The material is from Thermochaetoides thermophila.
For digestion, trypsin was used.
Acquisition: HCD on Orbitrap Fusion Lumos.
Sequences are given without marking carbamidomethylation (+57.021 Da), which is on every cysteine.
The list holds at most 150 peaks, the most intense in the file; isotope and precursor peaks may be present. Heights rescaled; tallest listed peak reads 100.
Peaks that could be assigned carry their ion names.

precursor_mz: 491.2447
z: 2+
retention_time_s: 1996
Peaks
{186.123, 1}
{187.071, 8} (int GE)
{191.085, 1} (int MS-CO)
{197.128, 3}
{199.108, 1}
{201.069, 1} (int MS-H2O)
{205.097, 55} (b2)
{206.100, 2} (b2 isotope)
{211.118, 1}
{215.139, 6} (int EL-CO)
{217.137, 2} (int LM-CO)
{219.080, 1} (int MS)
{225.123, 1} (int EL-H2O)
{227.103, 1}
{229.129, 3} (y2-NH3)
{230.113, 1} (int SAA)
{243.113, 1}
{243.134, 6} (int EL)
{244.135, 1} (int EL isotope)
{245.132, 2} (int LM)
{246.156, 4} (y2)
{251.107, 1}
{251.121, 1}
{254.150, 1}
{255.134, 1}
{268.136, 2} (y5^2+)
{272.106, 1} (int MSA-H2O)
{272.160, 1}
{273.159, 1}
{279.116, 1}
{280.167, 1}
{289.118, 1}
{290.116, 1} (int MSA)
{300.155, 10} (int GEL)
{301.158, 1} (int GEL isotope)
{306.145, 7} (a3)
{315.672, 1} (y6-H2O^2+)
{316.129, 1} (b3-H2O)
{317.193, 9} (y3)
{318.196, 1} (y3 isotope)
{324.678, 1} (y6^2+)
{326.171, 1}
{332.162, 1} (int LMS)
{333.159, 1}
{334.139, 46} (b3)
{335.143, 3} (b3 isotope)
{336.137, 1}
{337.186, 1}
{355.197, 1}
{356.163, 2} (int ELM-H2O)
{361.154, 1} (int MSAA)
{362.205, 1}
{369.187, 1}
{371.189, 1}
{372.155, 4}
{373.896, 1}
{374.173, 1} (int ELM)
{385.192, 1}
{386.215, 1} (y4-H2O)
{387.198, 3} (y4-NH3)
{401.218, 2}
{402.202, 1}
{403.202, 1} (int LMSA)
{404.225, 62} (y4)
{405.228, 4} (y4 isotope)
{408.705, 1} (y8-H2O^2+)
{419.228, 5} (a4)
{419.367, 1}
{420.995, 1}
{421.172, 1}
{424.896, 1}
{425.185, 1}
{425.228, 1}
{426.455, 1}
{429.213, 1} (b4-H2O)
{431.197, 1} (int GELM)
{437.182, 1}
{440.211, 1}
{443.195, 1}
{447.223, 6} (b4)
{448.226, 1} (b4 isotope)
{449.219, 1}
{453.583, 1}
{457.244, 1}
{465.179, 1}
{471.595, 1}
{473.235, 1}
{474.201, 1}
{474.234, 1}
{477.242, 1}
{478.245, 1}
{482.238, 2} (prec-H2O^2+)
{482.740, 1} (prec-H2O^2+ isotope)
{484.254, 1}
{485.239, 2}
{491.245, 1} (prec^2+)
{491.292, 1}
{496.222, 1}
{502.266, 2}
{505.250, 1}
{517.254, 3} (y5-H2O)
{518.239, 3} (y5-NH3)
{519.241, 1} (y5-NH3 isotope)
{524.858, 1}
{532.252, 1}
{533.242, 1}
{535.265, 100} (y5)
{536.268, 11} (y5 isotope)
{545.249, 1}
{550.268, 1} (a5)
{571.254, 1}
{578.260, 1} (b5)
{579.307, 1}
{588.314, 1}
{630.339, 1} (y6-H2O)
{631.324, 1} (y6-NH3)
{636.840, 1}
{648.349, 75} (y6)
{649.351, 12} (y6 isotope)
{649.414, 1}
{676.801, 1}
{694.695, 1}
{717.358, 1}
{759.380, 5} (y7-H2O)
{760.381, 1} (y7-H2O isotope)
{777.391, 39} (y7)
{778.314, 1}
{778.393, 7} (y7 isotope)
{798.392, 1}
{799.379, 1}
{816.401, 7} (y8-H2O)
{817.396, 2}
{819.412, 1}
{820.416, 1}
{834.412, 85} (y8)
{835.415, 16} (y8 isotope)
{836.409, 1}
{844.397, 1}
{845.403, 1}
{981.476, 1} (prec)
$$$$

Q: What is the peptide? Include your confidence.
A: FGELMSAAR
Match probability: 99%
Competing matches: none

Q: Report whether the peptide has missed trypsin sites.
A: Missed sites: 0.